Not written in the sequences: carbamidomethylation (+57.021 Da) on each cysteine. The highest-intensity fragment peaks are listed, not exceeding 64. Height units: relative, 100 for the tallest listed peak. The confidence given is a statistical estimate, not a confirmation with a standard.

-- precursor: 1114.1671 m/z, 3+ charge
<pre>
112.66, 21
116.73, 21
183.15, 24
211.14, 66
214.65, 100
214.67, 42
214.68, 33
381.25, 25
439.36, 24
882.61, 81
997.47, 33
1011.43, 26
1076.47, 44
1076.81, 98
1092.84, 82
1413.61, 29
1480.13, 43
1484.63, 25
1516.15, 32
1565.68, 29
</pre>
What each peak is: 997.47 y8, 1516.15 y27^2, 1565.68 y28^2 +V, 1076.47 y29^3 +P, 211.14 b2 +LP, 381.25 b4 +VA, 183.15 a2, 1092.84 precursor-64^3, 1076.81 y29^3 isotope
Peptide: LPVAADEQTGN(deam)GERDEM(ox)DLLGDHEENLAER
Match confidence: 50%
Other contenders: none
Measured neutral mass: 3339.479 Da

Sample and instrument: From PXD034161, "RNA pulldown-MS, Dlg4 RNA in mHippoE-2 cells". Taxon: Mus musculus. Experimental condition: strain: mHippoE-2; material: hippocampal cell line lysate; extract: RNA pulldown, streptavidin-agarose, biotin elution. Protease used: trypsin. The measurements were made on Q Exactive HF.